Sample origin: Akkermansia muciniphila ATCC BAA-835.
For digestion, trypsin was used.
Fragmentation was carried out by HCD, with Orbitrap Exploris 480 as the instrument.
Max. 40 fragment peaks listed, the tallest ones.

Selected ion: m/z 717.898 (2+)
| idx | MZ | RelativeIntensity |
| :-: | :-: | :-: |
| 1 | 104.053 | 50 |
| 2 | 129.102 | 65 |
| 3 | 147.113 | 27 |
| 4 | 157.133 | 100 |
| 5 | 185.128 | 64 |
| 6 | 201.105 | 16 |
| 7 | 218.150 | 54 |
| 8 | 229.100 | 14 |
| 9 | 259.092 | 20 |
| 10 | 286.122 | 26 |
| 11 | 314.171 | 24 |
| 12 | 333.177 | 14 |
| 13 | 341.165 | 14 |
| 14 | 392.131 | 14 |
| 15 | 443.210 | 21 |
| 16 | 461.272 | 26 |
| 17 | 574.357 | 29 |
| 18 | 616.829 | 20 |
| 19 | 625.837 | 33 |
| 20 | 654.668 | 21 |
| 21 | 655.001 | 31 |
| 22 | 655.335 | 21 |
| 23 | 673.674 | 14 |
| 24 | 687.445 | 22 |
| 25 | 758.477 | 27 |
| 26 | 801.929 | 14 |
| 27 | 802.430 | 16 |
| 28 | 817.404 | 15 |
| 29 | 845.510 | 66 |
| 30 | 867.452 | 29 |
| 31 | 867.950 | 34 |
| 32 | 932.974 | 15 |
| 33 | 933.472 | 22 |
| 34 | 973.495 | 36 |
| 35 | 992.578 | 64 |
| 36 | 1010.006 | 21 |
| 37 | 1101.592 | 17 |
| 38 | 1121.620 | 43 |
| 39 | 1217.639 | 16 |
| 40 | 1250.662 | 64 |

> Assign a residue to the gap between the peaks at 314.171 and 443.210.
The gap equals 129.039 and corresponds to glutamate (E), which has a residue mass of 129.043.

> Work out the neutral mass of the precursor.
The neutral mass is 1433.781 Da, from (m/z − 1.00728) × 2.

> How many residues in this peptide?
13 amino acid residues.

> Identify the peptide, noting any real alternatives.
AIEEFSAIIKDAK [99%]

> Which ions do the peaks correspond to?
y1-H2O at 129.102 | y1 at 147.113 | a2 at 157.133 | b2 at 185.128 | y2 at 218.150 | int EE at 259.092 | b3 at 314.171 | y3 at 333.177 | b4 at 443.210 | y4 at 461.272 | y5 at 574.357 | y11-H2O 2+ at 616.829 | y11 2+ at 625.837 | y6 at 687.445 | y7 at 758.477 | y8 at 845.510 | y9 at 992.578 | y10 at 1121.620 | b11 at 1217.639 | y11 at 1250.662
Looks chimeric with: MGPMMEMIKKGVDANEAVAK [z=3] - b3 at 286.122 | y8 at 817.404 | y10 at 973.495 | y11 at 1101.592